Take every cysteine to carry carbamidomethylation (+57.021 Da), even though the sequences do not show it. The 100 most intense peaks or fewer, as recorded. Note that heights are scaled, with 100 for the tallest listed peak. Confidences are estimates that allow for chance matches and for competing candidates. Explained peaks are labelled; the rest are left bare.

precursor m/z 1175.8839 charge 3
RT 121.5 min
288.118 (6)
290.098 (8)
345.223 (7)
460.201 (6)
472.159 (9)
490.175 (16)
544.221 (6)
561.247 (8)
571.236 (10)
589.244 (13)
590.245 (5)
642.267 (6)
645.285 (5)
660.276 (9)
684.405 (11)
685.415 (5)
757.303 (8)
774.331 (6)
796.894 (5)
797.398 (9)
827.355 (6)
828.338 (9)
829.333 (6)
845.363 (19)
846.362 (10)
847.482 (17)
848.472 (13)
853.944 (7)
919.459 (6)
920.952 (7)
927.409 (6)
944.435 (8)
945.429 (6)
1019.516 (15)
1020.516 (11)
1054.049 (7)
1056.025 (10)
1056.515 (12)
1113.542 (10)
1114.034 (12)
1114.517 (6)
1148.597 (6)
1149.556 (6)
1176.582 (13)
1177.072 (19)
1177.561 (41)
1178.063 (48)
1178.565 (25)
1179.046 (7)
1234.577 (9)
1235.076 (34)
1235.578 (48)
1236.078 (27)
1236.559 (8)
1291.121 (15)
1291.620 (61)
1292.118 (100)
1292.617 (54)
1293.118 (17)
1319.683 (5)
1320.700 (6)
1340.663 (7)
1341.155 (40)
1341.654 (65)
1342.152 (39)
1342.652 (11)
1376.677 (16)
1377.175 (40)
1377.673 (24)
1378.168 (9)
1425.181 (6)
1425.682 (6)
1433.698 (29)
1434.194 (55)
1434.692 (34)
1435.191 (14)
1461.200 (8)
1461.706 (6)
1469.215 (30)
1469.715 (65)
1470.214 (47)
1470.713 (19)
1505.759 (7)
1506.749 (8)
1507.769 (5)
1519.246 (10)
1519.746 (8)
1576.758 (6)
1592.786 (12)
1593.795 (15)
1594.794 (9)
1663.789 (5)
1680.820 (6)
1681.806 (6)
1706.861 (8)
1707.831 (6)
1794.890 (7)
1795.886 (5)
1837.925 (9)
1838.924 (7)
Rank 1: unidentified

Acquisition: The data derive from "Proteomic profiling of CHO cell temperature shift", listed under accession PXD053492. Taxonomy: Cricetulus griseus. Cleaved with trypsin. Instrument = Orbitrap Eclipse; fragmentation = HCD.